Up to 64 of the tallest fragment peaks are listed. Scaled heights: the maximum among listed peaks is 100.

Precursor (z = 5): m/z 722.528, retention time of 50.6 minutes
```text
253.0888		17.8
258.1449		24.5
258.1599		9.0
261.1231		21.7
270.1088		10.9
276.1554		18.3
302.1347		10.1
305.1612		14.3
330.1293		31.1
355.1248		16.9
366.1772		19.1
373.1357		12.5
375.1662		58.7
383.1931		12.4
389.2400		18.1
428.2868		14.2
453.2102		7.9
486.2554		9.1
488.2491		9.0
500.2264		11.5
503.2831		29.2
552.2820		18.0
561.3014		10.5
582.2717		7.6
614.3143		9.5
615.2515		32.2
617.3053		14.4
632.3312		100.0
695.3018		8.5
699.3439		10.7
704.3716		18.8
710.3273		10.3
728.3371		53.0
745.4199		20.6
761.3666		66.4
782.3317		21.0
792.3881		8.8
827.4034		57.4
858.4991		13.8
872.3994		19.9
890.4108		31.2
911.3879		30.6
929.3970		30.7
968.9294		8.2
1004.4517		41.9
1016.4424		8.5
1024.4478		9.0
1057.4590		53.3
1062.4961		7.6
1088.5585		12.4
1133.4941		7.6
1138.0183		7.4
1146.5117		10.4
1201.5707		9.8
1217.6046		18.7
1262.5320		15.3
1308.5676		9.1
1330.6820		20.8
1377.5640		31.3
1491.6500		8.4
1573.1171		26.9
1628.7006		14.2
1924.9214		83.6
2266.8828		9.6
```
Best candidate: DDVIDHSFQPYNIQTHAHLDEENEEENLEK 99%
PTMs: none; Molecular formula: C154H226N42O59; Calculated mass: 3607.5975 Da; Matched intensity: 58%; Bond coverage: 17 of 29; Precursor neutral mass: 3607.604 Da; Order not fixed by the main ion series: D1-V3, I4-H6, P10-Y11, N12-Q14, T15-L19, E29-K30
Peak annotations: 258.1449 is y(2)-H2O+, 261.1231 is int PY, 276.1554 is y(2)+, 302.1347 is a(3)+, 330.1293 is b(3)+, 355.1248 is int EEN-H2O, 366.1772 is int IDH, 373.1357 is int EEN, 375.1662 is int PYN, 389.2400 is y(3)+, 453.2102 is int IDHS, 486.2554 is y(4)-NH3+, 488.2491 is int PYNI, 500.2264 is int HSFQ, 503.2831 is y(4)+, 614.3143 is y(5)-H2O+, 632.3312 is y(5)+, 695.3018 is b(6)+, 761.3666 is y(6)+, 782.3317 is b(7)+, 872.3994 is y(7)-H2O+, 890.4108 is y(7)+, 911.3879 is b(8)-H2O+, 929.3970 is b(8)+, 968.9294 is y(16)++, 1004.4517 is y(8)+, 1024.4478 is y(17)-NH3++, 1057.4590 is b(9)+, 1133.4941 is y(9)+, 1138.0183 is y(19)-NH3++, 1146.5117 is y(19)++, 1262.5320 is y(10)+, 1377.5640 is y(11)+
Likely interfering peptide: LQNEVDHLEDDLLAEKER [z=3] - 561.3014 is y(4)+, 745.4199 is y(6)+, 858.4991 is y(7)+, 1088.5585 is y(9)+, 1217.6046 is y(10)+, 1308.5676 is b(11)+, 1330.6820 is y(11)+, 1924.9214 is y(16)+

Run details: Sample source (organism): Schistosoma mansoni. Sample details: material: esophageal fragment; time: adult, 45 days after mouse infection. Protease for the digest: trypsin.